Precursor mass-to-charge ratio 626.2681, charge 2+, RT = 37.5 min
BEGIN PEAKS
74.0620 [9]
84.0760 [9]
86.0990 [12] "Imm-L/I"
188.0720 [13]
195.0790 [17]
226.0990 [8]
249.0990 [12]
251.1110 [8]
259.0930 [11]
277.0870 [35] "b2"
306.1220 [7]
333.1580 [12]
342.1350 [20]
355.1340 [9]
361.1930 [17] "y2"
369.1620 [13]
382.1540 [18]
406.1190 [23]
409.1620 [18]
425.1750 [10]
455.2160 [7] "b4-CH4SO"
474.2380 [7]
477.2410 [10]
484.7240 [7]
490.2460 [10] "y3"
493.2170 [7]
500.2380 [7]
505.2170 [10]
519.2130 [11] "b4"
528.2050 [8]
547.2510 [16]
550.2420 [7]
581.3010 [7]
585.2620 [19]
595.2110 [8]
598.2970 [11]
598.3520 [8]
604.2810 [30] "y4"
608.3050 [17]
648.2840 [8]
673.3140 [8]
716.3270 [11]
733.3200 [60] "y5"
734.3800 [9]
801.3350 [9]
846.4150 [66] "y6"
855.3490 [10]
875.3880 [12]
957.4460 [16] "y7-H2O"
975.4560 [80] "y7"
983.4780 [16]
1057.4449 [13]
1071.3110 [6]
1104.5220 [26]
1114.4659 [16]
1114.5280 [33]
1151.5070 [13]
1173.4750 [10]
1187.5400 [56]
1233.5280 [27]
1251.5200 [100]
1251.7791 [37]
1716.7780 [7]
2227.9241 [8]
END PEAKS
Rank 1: M[+15.9949]EELENERW
Match probability: 90%
Modified residues: oxidation on M1; Molecular formula: C52H78N14O20S; Theoretical neutral mass: 1250.5238 Da; Error: -1.7 ppm; Matched intensity: 30%; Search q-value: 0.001; From protein: F-BAR and double SH3 domains protein 2 (FCHSD2, O94868); Neutral mass: 1250.522 Da

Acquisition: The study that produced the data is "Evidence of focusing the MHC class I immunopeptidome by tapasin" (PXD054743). The origin of the sample is Homo sapiens. The study asks whether the peptide-editing chaperone tapasin focuses the MHC class I peptide repertoire toward high-affinity ligands. MHC class I peptides were eluted from 721.220 cells engineered to express tapasin and one of three closely related allomorphs: HLA-B*44:02 (tapasin dependent), HLA-B*44:05 (tapasin independent) or HLA-B*44:05 W147A (tapasin dependent). The peptides of each line were fractionated into pools and analysed by mass spectrometry. Sample details: strain: LCL 721.220; material: B-lymphoblast cell line; genotype: HLA-B*44:05 with tapasin; extract: MHC class I immunoaffinity purified peptides, acid eluted; fraction: 6. Was there a digestion step? No, the peptides were measured without protease treatment. The spectra were recorded on TripleTOF 5600.